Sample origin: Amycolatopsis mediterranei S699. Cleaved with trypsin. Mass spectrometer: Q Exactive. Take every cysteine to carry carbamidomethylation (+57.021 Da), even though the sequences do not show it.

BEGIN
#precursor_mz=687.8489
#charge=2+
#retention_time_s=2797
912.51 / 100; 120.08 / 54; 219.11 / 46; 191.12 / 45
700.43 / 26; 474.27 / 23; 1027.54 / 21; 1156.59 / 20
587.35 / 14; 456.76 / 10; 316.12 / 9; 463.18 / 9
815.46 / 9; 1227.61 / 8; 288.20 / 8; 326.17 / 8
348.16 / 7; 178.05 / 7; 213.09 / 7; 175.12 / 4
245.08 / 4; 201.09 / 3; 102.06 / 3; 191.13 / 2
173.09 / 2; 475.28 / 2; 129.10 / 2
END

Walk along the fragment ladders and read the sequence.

The precursor at m/z 687.8489 with charge 2+ has a neutral mass of 1373.683 Da.

y ions in order from the C-terminus, measured from water plus a proton (19.018):
y1 175.12: +156.10 = R
y2 288.20: +113.08 = L/I
y? 474.27: +186.07 = tentatively W, or A + D, or E + G, order unknown
y? 587.35: +113.08 = L/I
y? 700.43: +113.08 = L/I
y? 815.46: +115.03 = D
y? 912.51: +97.05 = P
y? 1027.54: +115.03 = D
y? 1156.59: +129.05 = E
y? 1227.61: +71.02 = A
From the last y ion to the whole peptide (MH+): 147.08 = F

b ladder (N-terminus first), start = proton (1.007):
b2 219.11: +218.10 = tentatively A + F, order unknown
b3 348.16: +129.05 = E
b4 463.18: +115.02 = D

Partial sequence: FAEDPDLL[186.07 Da]LR. Mass does not tell L from I, so L stands for either.

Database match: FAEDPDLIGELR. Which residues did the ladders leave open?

GE weighs 186.064, for the gap of 186.07.
Its calculated mass is 1373.683 Da, and the precursor gives 1373.683.

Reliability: almost certain, 99%
Identified fragments: 175.12 [y1]; 288.20 [y2]; 474.27 [y4]; 587.35 [y5]; 700.43 [y6]; 815.46 [y7]; 912.51 [y8]; 456.76 [y8++]; 1027.54 [y9]; 1156.59 [y10]; 1227.61 [y11]; 219.11 [b2]; 348.16 [b3]; 463.18 [b4]; 191.12 [a2]; 173.09 [internal AE-CO]; 201.09 [internal AE]; 213.09 [internal DP]; 245.08 [internal ED]; 316.12 [internal AED]; 102.06 [imm. E]; 120.08 [imm. F]